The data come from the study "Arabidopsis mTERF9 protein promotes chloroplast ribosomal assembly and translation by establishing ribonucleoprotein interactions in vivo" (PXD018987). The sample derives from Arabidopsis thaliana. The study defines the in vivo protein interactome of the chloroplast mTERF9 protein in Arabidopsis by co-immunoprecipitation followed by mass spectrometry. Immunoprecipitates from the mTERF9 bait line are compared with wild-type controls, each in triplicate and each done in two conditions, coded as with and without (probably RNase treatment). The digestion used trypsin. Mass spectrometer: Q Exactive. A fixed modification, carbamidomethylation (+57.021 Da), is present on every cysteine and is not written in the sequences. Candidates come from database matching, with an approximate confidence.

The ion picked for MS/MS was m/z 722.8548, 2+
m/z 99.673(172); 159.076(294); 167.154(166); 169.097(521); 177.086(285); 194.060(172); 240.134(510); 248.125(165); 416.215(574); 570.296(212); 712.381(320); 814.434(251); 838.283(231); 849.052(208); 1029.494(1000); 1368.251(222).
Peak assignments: 177.09 is y2 | 248.13 is y3 | 416.22 is y5 | 570.30 is b6 | 712.38 is b8 | 1029.49 is b11 | 159.08 is y2-H2O | 169.10 is internal-PA | 240.13 is internal-PAA
Putative peptide: RAAAAEAATSEPAASA
Match probability: 90%
PTMs: none; Chemical formula: C58H97N19O24; Calculated monoisotopic mass: 1443.6954 Da; Share of listed intensity explained: 73%; Backbone bonds with an ion: 5 of 15; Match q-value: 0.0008; Precursor neutral mass: 1443.695 Da; Residues the ladder does not order: R1-E6, T9-E11, P12-A13, S15-A16